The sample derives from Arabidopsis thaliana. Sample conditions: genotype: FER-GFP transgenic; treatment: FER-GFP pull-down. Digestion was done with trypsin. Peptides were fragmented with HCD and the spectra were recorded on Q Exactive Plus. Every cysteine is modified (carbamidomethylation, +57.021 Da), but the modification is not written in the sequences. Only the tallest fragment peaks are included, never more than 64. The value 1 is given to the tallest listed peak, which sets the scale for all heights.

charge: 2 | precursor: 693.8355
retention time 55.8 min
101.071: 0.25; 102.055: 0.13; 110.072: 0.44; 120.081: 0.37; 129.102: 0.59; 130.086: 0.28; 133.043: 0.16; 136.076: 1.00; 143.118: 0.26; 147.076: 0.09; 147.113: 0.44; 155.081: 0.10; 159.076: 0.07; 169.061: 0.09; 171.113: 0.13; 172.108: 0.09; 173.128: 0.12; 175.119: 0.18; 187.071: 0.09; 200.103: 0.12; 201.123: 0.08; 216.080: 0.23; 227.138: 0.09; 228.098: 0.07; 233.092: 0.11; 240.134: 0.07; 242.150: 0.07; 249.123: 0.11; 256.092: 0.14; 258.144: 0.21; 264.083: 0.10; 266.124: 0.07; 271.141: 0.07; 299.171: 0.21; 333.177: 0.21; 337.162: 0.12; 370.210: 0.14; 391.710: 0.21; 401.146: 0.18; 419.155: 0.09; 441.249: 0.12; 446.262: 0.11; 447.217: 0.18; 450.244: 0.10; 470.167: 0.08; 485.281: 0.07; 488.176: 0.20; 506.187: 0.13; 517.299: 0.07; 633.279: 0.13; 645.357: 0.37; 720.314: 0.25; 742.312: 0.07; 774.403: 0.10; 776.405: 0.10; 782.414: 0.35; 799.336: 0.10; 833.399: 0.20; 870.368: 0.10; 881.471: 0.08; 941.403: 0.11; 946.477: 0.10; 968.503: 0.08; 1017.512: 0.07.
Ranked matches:
  AN[-17.0265]SYSVHGAALGEK: 70%
Measured neutral mass: 1385.656 Da
Fragment assignments: 147.11 (y1), 333.18 (y3), 446.26 (y4), 517.30 (y5), 645.36 (y7), 782.41 (y8), 391.71 (y8(2+)), 881.47 (y9), 441.25 (y9(2+)), 968.50 (y10), 169.06 (b2), 256.09 (b3), 419.16 (b4), 506.19 (b5), 742.31 (b7), 799.34 (b8), 870.37 (b9), 941.40 (b10), 129.10 (y1-H2O), 130.09 (y1-NH3), 258.14 (y2-H2O), 401.15 (b4-H2O), 488.18 (b5-H2O), 228.10 (a3), 143.12 (int LG-CO), 159.08 (int GE-CO), 171.11 (int LG), 187.07 (int GE), 200.10 (int GAA), 242.15 (int ALG), 266.12 (int HGA), 337.16 (int HGAA), 102.06 (imm E), 110.07 (imm H), 136.08 (imm Y)